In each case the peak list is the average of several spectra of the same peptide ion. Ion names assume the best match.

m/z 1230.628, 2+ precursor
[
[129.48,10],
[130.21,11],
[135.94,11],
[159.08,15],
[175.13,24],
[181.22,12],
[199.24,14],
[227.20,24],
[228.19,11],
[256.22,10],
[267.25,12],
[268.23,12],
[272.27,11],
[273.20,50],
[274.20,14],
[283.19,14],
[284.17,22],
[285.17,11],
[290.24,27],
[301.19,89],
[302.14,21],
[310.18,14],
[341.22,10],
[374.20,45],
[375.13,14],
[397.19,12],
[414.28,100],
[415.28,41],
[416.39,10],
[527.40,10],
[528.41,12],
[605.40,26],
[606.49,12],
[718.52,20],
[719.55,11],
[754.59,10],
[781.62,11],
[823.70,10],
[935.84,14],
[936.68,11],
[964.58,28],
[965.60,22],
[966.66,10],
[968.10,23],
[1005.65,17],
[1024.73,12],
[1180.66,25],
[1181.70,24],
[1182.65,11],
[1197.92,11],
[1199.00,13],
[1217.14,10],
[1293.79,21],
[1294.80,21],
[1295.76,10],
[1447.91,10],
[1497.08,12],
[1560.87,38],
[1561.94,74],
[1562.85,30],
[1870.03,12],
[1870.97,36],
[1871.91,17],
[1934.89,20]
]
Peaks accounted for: {"175.13": "y1+ +R", "290.24": "y2+ +D", "605.40": "y5+ +SLD", "718.52": "y6+ +I", "964.58": "y8+ +FV", "1180.66": "y10+ +TD", "1293.79": "y11+ +I", "1560.87": "y14+ +PGL", "301.19": "b2+ +NW", "414.28": "b3+ +I", "527.40": "b4+ +L", "272.27": "y2-H2O+", "283.19": "b2-H2O+", "284.17": "b2-NH3+", "397.19": "b3-NH3+", "273.20": "a2+", "159.08": "W immonium", "719.55": "y6+ isotope", "965.60": "y8+ isotope", "1294.80": "y11+ isotope"}
Candidates, best first:
1. NWILPEM(+15.99)PGLITDFVISLDDR: 0.99
Modified residues: oxidation on M7
Formula: C112H174N26O34S

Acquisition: The biological source of the sample is Zea mays. Peptides were fragmented with HCD. Fragment tolerance: 0.5 m/z.